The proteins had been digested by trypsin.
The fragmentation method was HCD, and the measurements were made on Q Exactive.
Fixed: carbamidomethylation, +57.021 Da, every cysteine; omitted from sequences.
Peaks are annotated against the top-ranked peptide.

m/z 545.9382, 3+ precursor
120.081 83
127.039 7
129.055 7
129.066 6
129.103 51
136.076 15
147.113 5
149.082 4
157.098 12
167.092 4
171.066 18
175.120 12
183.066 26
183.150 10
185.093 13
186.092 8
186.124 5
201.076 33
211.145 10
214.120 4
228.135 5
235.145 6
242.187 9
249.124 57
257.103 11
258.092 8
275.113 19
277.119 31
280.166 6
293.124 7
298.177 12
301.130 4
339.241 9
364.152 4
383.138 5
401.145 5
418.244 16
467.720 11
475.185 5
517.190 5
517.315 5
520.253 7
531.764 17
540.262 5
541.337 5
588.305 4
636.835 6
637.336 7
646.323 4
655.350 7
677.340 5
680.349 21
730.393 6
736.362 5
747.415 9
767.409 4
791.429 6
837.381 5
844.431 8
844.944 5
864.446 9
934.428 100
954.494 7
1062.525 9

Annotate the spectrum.
y1 at 175.120 | y4 at 418.244 | y5 at 517.315 | y6 at 677.340 | y7 at 837.381 | y8 at 934.428 | y8++ at 467.720 | y9 at 1062.525 | y9++ at 531.764 | y10++ at 588.305 | y11++ at 636.835 | y12++ at 680.349 | b2 at 277.119 | b3 at 364.152 | y13-NH3++ at 736.362 | a2 at 249.124 | precursor-NH3+++ at 540.262 | VG-CO internal at 129.103 | VG internal at 157.098 | PL-CO internal at 183.150 | SP internal at 185.093 | PL internal at 211.145 | LK internal at 242.187 | PC internal at 258.092 | SPL-H2O internal at 280.166 | SPL internal at 298.177 | PLK internal at 339.241 | PCCV internal at 517.190 | Imm-F at 120.081 | y11++ M+1 at 637.336

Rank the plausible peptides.
FESPLKPCCVGVSR
Match probability: 99%

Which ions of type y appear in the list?
y1, y4, y5, y6, y7, y8, y9, y10, y11 and y12.